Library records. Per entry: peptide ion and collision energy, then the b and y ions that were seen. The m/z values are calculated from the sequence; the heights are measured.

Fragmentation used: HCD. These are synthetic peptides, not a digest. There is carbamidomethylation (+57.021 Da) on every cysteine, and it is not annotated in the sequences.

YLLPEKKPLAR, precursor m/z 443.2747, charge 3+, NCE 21
228.650 5 y4++
277.155 29 b2+
292.698 1 y5++
356.745 7 y6++
390.239 5 b3+
421.266 1 y7++
456.293 11 y4+
469.793 62 y8++
526.335 100 y9++
582.877 22 y10++
584.388 2 y5+
872.524 1 b7+

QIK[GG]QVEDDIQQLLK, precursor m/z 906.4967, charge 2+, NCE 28
147.113 11 y1+
242.150 10 b2+
260.197 21 y2+
373.281 17 y3+
484.288 35 b3+
501.340 19 y4+
612.346 7 b4+
629.398 19 y5+
656.331 3 b10++
664.856 2 y11++
720.360 6 b11++
742.482 15 y6+
776.902 9 b12++
785.925 100 y12++
833.444 3 b13++
840.457 7 b6+
842.467 9 y13++
857.509 20 y7+
955.484 3 b7+
972.536 35 y8+
1070.511 5 b8+
1101.579 79 y9+
1183.595 5 b9+
1200.647 69 y10+
1311.654 22 b10+
1328.706 54 y11+
1439.713 2 b11+
1570.844 14 y12+

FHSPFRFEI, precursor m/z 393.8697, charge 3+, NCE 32
132.102 26 y1+
285.135 100 b2+
372.167 24 b3+
386.698 19 b6++
460.232 4 b7++
524.754 3 b8++
564.314 10 y4+

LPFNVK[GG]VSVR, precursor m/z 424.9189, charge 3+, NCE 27
175.119 10 y1+
211.144 8 b2+
230.648 2 y4++
274.187 7 y2+
351.716 14 y5++
358.213 3 b3+
361.219 74 y3+
401.251 8 y6++
407.235 6 b6++
460.288 100 y4+
472.255 11 b4+
531.806 9 y8++
571.324 18 b5+
580.333 70 y9++
702.426 20 y5+
801.494 10 y6+
813.462 6 b6+
915.537 16 y7+
1062.605 4 y8+

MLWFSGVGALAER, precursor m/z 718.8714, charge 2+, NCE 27
175.119 5 y1+
245.132 24 b2+
304.162 4 y2+
375.199 8 y3+
431.211 37 b3+
488.283 7 y4+
559.320 9 y5+
578.280 11 b4+
596.809 19 y11++
616.341 52 y6+
653.351 2 y12++
665.312 5 b5+
715.410 12 y7+
722.333 3 b6+
772.431 49 y8+
821.401 4 b7+
859.463 100 y9+
878.423 1 b8+
949.460 2 b9+
1006.532 72 y10+
1062.544 1 b10+
1192.611 31 y11+
1305.695 2 y12+

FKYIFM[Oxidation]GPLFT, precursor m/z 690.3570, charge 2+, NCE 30
120.066 38 y1+
267.134 100 y2+
276.171 47 b2+
439.234 27 b3+
452.225 9 b7++
477.271 11 y4+
500.752 14 b8++
534.292 29 y5+
552.318 29 b4+
557.294 6 b9++
616.823 10 y10++
630.828 5 b10++
699.386 12 b5+
828.396 12 y7+
846.422 19 b6+
903.443 31 b7+
941.480 3 y8+
1000.496 11 b8+
1104.543 3 y9+
1113.580 85 b9+
1232.638 4 y10+
1260.649 8 b10+

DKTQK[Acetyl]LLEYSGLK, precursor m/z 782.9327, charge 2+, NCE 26
147.113 27 y1+
244.129 53 b2+
260.197 10 y2+
317.218 22 y3+
345.177 22 b3+
404.250 31 y4+
473.235 12 b4+
546.819 2 y9++
567.314 47 y5+
610.848 7 y10++
624.827 2 b10++
643.341 30 b5+
653.338 5 b11++
661.372 31 y11++
696.356 61 y6+
725.419 68 y12++
756.425 32 b6+
809.440 76 y7+
869.509 22 b7+
922.524 87 y8+
998.552 21 b8+
1092.630 73 y9+
1161.615 14 b9+
1220.688 50 y10+
1248.647 6 b10+
1305.668 15 b11+
1321.736 100 y11+
1418.753 15 b12+

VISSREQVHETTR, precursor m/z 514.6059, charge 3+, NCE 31
175.119 2 y1+
213.160 5 b2+
322.162 6 y5++
377.214 4 y3+
506.257 7 y4+
518.780 2 b9++
583.302 1 b10++
621.813 4 y10++
643.316 7 y5+
665.329 100 y11++
721.871 30 y12++
800.426 2 b7+
899.495 4 b8+

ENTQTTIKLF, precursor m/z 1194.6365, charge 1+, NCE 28
345.140 10 b3+
407.265 41 y3+
473.199 8 b4+
520.349 13 y4+
574.247 14 b5+
621.397 9 y5+
675.294 19 b6+
722.445 13 y6+
788.378 31 b7+
916.473 8 b8+
1029.557 100 b9+

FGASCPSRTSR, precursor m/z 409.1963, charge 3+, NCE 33
175.119 10 y1+
205.097 11 b2+
352.196 10 y6++
363.199 2 y3+
432.211 6 y7++
475.727 17 y8++
511.246 33 y9++
539.757 100 y10++
703.385 3 y6+

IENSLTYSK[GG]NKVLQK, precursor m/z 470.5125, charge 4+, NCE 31
147.113 23 y1+
243.134 30 b2+
244.166 2 y4++
275.171 14 y2+
357.177 19 b3+
365.235 3 y6++
388.255 20 y3+
407.903 7 y9+++
444.209 47 b4+
464.909 3 b11+++
486.303 16 y7++
487.324 10 y4+
529.819 91 y8++
557.293 6 b5+
578.312 2 b14+++
611.351 100 y9++
615.419 5 y5+
658.341 2 b6+
661.875 83 y10++
718.417 6 y11++
729.462 13 y6+
761.933 5 y12++
971.600 5 y7+
1058.632 11 y8+

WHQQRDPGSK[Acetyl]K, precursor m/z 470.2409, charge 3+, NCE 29
147.113 20 y1+
279.666 6 y5++
317.218 11 y2+
324.146 59 b2+
368.686 1 b5++
404.250 4 y3+
415.230 6 y7++
426.199 23 b6++
452.204 6 b3+
461.272 19 y4+
479.259 17 y8++
543.289 85 y9++
546.752 13 b9++
558.325 100 y5+
580.263 2 b4+
611.818 84 y10++
631.805 8 b10++
673.352 3 y6+
851.391 3 b6+
957.511 5 y8+
1092.497 3 b9+

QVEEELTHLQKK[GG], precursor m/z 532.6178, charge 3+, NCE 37
228.134 11 b2+
261.156 5 y1+
357.177 2 b3+
384.230 76 y5++
389.251 75 y2+
434.754 52 y6++
491.296 31 y7++
517.309 48 y3+
555.817 30 y8++
604.301 5 b10++
620.338 26 y9++
630.393 100 y4+
684.859 33 y10++
734.394 5 y11++
767.452 65 y5+
868.500 54 y6+
981.584 14 y7+
1110.627 9 y8+
1207.595 2 b10+
1239.669 3 y9+

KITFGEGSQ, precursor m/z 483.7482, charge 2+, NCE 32
147.076 100 y1+
234.108 15 y2+
242.186 6 b2+
291.130 6 y3+
343.234 9 b3+
477.194 5 y5+
490.302 6 b4+
547.324 5 b5+
624.262 3 y6+
676.366 11 b6+
733.388 14 b7+
820.420 16 b8+